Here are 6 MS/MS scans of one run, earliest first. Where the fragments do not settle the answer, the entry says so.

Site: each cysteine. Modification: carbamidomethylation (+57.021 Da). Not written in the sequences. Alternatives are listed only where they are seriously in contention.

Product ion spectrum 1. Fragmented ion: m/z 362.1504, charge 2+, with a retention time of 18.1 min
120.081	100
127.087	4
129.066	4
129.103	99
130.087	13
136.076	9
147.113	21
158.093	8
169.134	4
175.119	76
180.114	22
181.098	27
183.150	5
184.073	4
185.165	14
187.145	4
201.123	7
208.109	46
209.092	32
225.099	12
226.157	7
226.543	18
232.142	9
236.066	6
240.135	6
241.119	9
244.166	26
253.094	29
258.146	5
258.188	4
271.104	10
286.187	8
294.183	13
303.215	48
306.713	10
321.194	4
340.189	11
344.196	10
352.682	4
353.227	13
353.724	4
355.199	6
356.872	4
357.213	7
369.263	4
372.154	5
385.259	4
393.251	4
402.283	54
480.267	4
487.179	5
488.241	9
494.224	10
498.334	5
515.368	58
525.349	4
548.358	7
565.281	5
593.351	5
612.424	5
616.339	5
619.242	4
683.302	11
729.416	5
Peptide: unassigned

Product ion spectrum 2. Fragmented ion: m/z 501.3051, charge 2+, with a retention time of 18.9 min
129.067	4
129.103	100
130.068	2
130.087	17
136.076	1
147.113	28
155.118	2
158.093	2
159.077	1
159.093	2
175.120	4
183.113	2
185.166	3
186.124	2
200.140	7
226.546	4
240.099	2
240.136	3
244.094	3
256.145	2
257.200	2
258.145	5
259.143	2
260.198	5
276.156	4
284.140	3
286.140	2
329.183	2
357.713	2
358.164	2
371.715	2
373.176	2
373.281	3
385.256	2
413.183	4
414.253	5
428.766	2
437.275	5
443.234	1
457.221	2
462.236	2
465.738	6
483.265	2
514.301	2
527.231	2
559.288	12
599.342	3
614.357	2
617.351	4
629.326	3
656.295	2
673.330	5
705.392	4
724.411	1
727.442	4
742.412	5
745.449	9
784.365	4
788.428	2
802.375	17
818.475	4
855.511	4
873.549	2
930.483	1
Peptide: no confident match
Several fragments fit a peptide of similar m/z: AKENPWEK [z=2] - y1 147.113, b2 200.140, y2 276.156, b3 329.183, y3 462.236, y4 559.288, y5 673.330, y6 802.375

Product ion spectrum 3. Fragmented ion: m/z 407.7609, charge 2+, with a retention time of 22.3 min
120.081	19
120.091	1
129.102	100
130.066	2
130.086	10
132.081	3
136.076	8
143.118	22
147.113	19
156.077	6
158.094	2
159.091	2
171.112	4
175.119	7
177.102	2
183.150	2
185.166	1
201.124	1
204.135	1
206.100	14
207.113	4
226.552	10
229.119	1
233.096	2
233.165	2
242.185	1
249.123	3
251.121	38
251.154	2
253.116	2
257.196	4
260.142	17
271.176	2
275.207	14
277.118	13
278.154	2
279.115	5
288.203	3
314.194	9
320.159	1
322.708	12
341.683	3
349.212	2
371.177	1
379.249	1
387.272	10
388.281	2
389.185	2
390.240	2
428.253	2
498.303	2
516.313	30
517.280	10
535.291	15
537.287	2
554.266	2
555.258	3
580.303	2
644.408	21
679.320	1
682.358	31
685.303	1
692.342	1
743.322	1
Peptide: GLKEVIR - fairly confident
Labelled peaks:
516.313 → y4
143.118 → a2
644.408 → y5
322.708 → y5++
387.272 → y3
314.194 → y5-NH3++
175.119 → y1
171.112 → b2
288.203 → y2
498.303 → y4-H2O
158.094 → y1-NH3
271.176 → y2-NH3
428.253 → b4
379.249 → y6++

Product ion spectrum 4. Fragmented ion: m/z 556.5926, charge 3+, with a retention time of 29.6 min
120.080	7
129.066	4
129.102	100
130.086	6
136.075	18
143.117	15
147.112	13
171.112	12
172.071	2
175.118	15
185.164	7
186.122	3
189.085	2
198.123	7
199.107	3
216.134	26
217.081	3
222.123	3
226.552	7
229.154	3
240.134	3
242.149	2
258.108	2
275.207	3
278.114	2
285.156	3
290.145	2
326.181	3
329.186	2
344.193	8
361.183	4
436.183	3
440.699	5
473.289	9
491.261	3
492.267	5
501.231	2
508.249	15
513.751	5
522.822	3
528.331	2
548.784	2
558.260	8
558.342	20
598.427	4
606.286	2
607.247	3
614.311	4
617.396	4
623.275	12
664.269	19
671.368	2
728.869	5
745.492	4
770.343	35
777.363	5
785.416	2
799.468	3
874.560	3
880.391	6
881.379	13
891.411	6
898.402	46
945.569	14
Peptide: GKEGEIYNIGGNCEK - fairly confident
Labelled peaks:
129.102 → y1-H2O
664.269 → y6
136.075 → Y immonium
147.112 → y1
130.086 → y1-NH3
891.411 → b8
614.311 → b6
607.247 → y5
186.122 → b2
436.183 → y3
501.231 → b5

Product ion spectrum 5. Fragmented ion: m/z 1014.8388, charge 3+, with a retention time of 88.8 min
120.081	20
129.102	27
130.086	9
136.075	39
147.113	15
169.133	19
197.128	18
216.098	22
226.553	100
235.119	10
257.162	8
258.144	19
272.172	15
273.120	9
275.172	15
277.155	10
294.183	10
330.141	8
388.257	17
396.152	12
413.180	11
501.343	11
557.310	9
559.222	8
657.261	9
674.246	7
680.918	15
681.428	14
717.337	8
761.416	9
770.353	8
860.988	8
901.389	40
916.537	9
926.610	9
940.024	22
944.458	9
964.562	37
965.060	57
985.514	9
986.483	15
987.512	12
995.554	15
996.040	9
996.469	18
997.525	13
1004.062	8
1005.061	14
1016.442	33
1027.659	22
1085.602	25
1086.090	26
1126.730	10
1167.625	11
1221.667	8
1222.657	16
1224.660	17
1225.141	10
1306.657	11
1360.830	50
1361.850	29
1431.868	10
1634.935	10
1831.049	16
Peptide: none found

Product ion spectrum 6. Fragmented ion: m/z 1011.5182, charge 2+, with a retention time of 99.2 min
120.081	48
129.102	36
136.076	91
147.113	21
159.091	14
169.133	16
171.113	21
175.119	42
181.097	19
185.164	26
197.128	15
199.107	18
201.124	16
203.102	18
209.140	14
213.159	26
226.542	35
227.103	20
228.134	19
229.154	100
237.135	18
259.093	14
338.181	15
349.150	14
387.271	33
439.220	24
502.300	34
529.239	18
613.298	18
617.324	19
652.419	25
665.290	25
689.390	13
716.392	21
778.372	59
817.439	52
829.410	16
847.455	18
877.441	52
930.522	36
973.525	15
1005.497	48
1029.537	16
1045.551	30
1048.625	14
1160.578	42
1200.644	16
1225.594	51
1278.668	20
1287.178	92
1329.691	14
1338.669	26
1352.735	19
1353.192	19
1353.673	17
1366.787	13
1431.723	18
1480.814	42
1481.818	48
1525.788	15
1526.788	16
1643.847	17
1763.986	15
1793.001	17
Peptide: QGVNFFENLNAVLQEATK - leaning
Labelled peaks:
120.081 → F immonium
129.102 → y1-H2O
147.113 → y1
529.239 → b5-NH3
1200.644 → y11
973.525 → y9
1329.691 → y12
689.390 → y6

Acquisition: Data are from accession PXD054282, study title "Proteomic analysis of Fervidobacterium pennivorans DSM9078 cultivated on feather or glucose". Sample source (organism): Fervidobacterium pennivorans DSM 9078. The study asks which enzymes the thermophilic anaerobe Fervidobacterium pennivorans DSM 9078 uses to degrade chicken feather keratin. Cells were grown with feather or glucose as the sole carbon source, and both the cellular proteome and the exoproteome were analysed by label-free shotgun proteomics. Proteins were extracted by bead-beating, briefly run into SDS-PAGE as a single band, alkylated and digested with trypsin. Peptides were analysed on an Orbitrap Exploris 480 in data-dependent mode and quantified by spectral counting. Experimental condition: strain: DSM 9078; genome: CP003260. Digestion of the proteins employed trypsin. The experiment used Orbitrap Exploris 480 as its mass spectrometer.